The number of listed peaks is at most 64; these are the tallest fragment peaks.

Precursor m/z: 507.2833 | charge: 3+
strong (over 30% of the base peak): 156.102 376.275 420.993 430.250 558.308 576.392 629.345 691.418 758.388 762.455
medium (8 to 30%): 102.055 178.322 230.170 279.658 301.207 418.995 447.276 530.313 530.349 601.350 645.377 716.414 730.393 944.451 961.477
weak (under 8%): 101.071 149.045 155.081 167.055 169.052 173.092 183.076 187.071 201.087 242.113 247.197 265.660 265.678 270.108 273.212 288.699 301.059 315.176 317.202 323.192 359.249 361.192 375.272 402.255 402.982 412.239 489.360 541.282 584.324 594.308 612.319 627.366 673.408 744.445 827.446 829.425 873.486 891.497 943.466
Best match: [TMT6plex]-AEQAEADK[Lactyl]K[TMT6plex] - likely
Measured neutral mass: 1518.828 Da
Peak assignments:
- y1, 376.275
- y2, 576.392
- y2^2, 288.699
- y3, 691.418
- y4, 762.455
- y5, 891.497
- b1, 301.207
- b2, 430.250
- b3, 558.308
- b4, 629.345
- b5, 758.388
- b6, 829.425
- b7, 944.451
- y1-17, 359.249
- y3-18, 673.408
- y4-18, 744.445
- y5-18, 873.486
- b2-18, 412.239
- b3-17, 541.282
- b4-17, 612.319
- a1, 273.212
- a2, 402.255
- a3, 530.313
- a4, 601.350
- a5, 730.393
- internal AE-28, 173.092
- internal AE-18, 183.076
- internal AD, 187.071
- internal AE, 201.087
- imm. Q, 101.071
- imm. E, 102.055
- intact tag, 230.170

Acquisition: The sample originates from Mus musculus. Experimental condition: strain: C57BL/6J; material: quadriceps muscle; extract: TiO2 phosphopeptide enrichment (acetyl-lysine flow-through); sex: female; mixed groups: young, aged, aged + Corylin, pooled reference. Protease: trypsin. Acquisition was done on Orbitrap Fusion Lumos.